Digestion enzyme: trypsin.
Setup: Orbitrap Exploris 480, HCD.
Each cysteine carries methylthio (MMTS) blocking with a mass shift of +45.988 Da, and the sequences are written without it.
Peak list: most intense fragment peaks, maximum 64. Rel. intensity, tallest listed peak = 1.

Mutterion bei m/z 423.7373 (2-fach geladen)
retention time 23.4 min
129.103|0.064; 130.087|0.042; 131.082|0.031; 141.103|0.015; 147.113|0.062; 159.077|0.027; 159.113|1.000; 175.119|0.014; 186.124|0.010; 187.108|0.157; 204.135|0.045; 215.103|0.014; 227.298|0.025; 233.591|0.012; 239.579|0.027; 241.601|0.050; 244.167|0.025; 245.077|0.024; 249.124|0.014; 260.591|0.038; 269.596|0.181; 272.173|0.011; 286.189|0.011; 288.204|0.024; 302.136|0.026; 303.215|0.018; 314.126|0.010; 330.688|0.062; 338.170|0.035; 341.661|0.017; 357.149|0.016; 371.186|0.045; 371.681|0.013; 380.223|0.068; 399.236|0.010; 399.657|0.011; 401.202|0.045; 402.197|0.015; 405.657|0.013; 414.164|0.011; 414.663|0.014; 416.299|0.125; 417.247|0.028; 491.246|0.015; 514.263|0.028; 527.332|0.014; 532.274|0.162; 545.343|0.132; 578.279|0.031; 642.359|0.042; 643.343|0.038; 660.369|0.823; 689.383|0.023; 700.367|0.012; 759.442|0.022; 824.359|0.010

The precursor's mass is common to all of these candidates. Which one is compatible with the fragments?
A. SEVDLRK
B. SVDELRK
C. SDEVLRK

Select B (SVDELRK).

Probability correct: 0.98
Matched peaks: a2 (159.113) | y5 (660.369) | b2 (187.108) | y4 (545.343) | y3 (416.299) | y6^2 (380.223) | y1-18 (129.103) | y5^2 (330.688) | y1 (147.113) | y1-17 (130.087) | y5-18 (642.359) | y5-17 (643.343) | internal DELR (514.263) | b3 (302.136) | internal DE (245.077) | y6 (759.442) | y2 (303.215) | y4-18 (527.332) | internal VD (215.103) | b6 (700.367) | y2-17 (286.189) | internal ELR (399.236)